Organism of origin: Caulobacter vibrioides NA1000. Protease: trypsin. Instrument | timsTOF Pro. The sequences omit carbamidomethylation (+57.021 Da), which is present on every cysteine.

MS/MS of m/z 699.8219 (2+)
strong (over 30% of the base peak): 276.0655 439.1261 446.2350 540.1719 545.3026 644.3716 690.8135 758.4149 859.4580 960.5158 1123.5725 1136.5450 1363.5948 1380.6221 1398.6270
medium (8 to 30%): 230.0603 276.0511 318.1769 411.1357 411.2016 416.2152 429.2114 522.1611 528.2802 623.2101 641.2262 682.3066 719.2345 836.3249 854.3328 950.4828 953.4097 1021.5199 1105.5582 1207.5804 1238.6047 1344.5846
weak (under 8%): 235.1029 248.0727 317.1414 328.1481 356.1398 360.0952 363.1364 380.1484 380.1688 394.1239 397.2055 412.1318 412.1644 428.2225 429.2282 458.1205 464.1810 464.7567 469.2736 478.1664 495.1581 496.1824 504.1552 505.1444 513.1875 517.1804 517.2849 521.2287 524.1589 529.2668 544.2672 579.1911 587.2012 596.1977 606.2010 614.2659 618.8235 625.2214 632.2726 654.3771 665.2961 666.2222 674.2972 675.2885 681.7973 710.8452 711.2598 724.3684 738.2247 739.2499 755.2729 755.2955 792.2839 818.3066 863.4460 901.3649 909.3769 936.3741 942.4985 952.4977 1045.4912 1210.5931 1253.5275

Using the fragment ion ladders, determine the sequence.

The precursor at m/z 699.8219, charge 2+, has a neutral mass of 1397.629 Da.

For the y series, read from the C-terminus and start from water plus a proton (19.018):
y(n) 318.1769: +299.1591 = perhaps L/I + W (order unknown)
y(n) 446.2350: +128.0581 = Q
y(n) 545.3026: +99.0676 = V
y(n) 644.3716: +99.0690 = V
y(n) 758.4149: +114.0433 = N
y(n) 859.4580: +101.0431 = T
y(n) 960.5158: +101.0578 = T
y(n) 1123.5725: +163.0567 = Y
y(n) 1238.6047: +115.0322 = D
MH+ exceeds the last y ion by 160.03, corresponding to C(+57.02)

b fragments, read from the N-terminus, starting with one proton (1.007):
b2 276.0655: +275.0582 = perhaps C(+57.02) + D (order unknown)
b3 439.1261: +163.0606 = Y
b4 540.1719: +101.0458 = T
b5 641.2262: +101.0543 = T
b6 755.2729: +114.0467 = N
b7 854.3328: +99.0599 = V
b8 953.4097: +99.0769 = V

Together the steps give CDYTTNVVQ[299.1591 Da], with each open stretch written as its mass.

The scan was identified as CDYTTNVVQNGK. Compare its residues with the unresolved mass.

The gap of 299.1591 is NGK, calculated 299.159.
Calculated mass 1397.625 Da; observed 1397.629 Da.

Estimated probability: 99%
Ions assigned:
- prec, 1398.6270
- y5, 545.3026
- y8, 859.4580
- y9, 960.5158
- y7, 758.4149
- b3, 439.1261
- y4, 446.2350
- y6, 644.3716
- b2, 276.0655
- y10, 1123.5725
- prec-H2O++, 690.8135
- b4, 540.1719
- b7, 854.3328
- b4-H2O, 522.1611
- b5-H2O, 623.2101
- y10-H2O, 1105.5582
- a3, 411.1357
- b7-H2O, 836.3249
- y3, 318.1769
- y5-NH3, 528.2802
- b5, 641.2262
- int(TTNV), 416.2152
- y11, 1238.6047
- b8, 953.4097
- y4-NH3, 429.2114
- b6, 755.2729
- y9-H2O, 942.4985
- y4-H2O, 428.2225
- b8-NH3, 936.3741
- a2, 248.0727